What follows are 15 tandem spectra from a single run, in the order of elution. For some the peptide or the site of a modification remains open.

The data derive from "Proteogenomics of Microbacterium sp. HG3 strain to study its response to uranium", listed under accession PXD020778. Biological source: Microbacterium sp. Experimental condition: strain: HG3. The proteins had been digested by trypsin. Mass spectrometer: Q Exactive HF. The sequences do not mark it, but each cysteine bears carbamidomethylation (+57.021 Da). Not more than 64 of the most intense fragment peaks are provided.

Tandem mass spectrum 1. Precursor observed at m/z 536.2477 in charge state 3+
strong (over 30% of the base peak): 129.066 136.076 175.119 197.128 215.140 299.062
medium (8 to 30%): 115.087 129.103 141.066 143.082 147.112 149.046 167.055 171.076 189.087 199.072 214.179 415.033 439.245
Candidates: not identified
Precursor neutral mass: 1605.721 Da

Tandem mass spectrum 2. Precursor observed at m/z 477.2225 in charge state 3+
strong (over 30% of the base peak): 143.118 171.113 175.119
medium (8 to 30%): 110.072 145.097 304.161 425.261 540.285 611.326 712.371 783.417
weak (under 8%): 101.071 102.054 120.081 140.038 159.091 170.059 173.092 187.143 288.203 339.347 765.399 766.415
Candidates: unassigned
Precursor neutral mass: 1428.646 Da

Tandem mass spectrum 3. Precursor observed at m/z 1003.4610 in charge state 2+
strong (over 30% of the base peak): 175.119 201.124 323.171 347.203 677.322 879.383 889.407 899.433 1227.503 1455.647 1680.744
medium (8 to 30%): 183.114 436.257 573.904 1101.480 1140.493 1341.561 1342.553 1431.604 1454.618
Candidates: unidentified
Precursor neutral mass: 2004.907 Da

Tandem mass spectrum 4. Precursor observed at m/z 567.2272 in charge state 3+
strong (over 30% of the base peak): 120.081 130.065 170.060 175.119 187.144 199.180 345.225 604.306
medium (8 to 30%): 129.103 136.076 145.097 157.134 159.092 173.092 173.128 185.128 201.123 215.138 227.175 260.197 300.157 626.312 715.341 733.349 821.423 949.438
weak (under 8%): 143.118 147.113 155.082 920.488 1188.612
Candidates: unknown
Precursor neutral mass: 1698.660 Da

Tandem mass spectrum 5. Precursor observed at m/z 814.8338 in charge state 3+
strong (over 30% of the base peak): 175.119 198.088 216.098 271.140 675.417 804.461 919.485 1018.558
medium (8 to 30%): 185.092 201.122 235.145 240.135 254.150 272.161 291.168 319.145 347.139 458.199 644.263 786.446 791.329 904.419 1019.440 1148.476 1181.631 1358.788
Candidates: not identified
Precursor neutral mass: 2441.480 Da

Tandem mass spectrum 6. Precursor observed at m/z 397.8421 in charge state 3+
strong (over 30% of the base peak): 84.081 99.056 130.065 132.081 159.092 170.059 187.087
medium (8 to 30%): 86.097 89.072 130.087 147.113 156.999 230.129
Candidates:
#1 WWEDDVDAR, 0.45
Precursor neutral mass: 1190.504 Da
Peak identities:
  159.092 imm(W)

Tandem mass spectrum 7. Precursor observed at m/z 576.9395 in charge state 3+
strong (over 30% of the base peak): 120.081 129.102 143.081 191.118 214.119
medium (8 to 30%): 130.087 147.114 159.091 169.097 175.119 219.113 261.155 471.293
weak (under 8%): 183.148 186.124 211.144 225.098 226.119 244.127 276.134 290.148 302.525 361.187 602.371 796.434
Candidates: no peptide assigned
Precursor neutral mass: 1727.797 Da

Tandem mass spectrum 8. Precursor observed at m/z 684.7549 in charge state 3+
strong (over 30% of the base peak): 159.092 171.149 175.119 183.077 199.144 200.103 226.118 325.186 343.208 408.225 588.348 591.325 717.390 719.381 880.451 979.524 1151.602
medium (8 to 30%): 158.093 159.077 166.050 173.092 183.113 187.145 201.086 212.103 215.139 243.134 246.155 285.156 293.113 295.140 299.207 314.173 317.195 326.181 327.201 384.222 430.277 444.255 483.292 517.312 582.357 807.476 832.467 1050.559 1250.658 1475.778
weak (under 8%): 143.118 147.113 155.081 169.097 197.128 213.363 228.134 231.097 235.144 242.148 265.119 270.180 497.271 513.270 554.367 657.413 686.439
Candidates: unidentified
Precursor neutral mass: 2051.243 Da

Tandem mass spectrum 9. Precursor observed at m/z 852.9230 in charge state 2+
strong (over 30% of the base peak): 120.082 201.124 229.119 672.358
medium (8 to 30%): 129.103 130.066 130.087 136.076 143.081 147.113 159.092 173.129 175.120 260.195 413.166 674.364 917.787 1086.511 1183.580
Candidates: unidentified
Precursor neutral mass: 1703.831 Da

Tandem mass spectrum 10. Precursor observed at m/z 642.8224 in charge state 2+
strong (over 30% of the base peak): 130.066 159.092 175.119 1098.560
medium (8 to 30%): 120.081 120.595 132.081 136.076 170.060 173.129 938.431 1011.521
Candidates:
#1 WSNSFDLIFR, 0.90
Intensity explained: 64% | Bonds covered: 3 of 9 | Precursor neutral mass: 1283.630 Da | Residues whose order the peaks leave open: N3-F9
Peak identities:
  120.081 imm(F)
  159.092 imm(W)
  175.119 y_1
  1011.521 y_8
  1098.560 y_9

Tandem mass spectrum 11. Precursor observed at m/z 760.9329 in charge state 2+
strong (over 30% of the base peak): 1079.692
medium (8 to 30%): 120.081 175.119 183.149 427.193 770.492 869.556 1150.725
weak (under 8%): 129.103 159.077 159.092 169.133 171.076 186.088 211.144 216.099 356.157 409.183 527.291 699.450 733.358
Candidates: no peptide assigned
Precursor neutral mass: 1519.851 Da

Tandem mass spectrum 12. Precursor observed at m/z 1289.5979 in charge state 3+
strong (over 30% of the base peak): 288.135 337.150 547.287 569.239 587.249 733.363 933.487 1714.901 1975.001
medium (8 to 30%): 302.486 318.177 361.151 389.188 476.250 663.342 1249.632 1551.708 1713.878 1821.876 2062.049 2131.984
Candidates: no reliable match
Precursor neutral mass: 3865.772 Da
Some peaks fit a peptide that may have been co-isolated: QPQYSPYPVEEQVVSIWAGTNGK/2 at m/z 1289.14, with y_3 318.177, y_5 476.250, y_6 547.287, y_7 733.363, y_16 1713.878

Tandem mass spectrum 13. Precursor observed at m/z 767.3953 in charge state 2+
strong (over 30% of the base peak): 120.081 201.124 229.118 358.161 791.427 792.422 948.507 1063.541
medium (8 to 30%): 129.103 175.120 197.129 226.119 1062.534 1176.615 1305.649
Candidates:
#1 DIEIDGVPYLWGR at M+1, 0.80
Precursor neutral mass: 1532.776 Da (M+1 peak)
Peak identities:
  175.120 y_1
  197.129 int. VP
  201.124 a_2
  229.118 b_2
  358.161 b_3
  791.427 y_6
  1062.534 y_9
  1063.541 y_9 iso1

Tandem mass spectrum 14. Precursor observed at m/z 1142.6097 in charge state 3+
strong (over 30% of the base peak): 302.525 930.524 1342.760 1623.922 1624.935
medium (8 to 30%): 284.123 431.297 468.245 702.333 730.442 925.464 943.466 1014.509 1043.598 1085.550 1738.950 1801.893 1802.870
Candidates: no confident match
Precursor neutral mass: 3424.807 Da

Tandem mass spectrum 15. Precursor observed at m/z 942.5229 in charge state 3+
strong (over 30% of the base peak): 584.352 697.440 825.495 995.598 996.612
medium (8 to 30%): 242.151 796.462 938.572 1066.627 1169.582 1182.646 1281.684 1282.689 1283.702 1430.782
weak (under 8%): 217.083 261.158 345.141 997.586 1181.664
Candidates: unassigned
Precursor neutral mass: 2824.547 Da